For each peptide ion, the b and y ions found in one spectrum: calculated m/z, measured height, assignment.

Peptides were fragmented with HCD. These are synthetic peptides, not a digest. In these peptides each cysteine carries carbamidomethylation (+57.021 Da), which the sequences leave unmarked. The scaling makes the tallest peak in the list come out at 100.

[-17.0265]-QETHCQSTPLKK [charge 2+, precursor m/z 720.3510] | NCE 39
147.113 48 y1
241.082 4 b2
275.208 84 y2
342.130 2 b3
384.142 5 b6 2+
388.292 10 y3
427.659 6 b7 2+
479.188 100 b4
481.260 2 y8 2+
485.345 69 y4
549.790 12 y9 2+
586.392 7 y5
600.314 5 y10 2+
639.219 78 b5
673.424 10 y6
767.278 90 b6
801.483 7 y7
854.310 28 b7
955.357 25 b8
961.514 31 y8
1052.410 2 b9
1098.572 4 y9
1165.494 10 b10

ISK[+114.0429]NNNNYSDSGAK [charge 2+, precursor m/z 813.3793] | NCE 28
147.113 7 y1
275.171 15 y3
362.203 37 y4
443.261 22 b3
477.230 17 y5
557.304 7 b4
564.262 37 y6
671.347 11 b5
704.808 23 b12 2+
713.321 82 y12 2+
727.326 25 y7
756.837 100 y13 2+
785.390 13 b6
841.369 23 y8
955.412 38 y9
1062.496 7 b8
1069.454 40 y10
1183.497 76 y11
1264.555 11 b10

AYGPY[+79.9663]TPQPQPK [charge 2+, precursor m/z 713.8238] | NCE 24
235.108 3 b2
244.166 4 y2
292.129 2 b3
469.277 8 y4
568.263 47 y9 2+
596.774 100 y10 2+
632.212 1 b5
678.305 7 y11 2+
694.388 8 y6
733.259 2 b6
795.436 4 y7
958.371 4 b8
1038.466 2 y8
1135.518 4 y9
1183.482 2 b10
1192.540 7 y10

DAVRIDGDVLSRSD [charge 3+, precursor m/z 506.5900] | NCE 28
134.045 2 y1
187.071 12 b2
221.077 2 y2
286.140 2 b3
289.151 18 y5 2+
335.680 1 b6 2+
338.685 4 y6 2+
364.190 1 b7 2+
377.178 6 y3
421.704 9 b8 2+
442.241 3 b4
464.210 100 y4
471.238 2 b9 2+
555.325 3 b5
577.294 100 y5
616.815 10 y11 2+
649.347 3 b12 2+
666.349 34 y12 2+
670.352 5 b6
676.362 9 y6
692.863 2 b13 2+
701.868 4 y13 2+
727.373 5 b7
842.400 75 b8
848.411 2 y8
941.469 34 b9

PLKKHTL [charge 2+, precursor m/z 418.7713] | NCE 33
132.102 12 y1
211.144 38 b2
233.150 38 y2
302.700 10 b5 2+
339.239 19 b3
353.224 51 b6 2+
370.208 76 y3
467.334 12 b4
498.303 37 y4
604.393 6 b5
626.398 100 y5
739.482 77 y6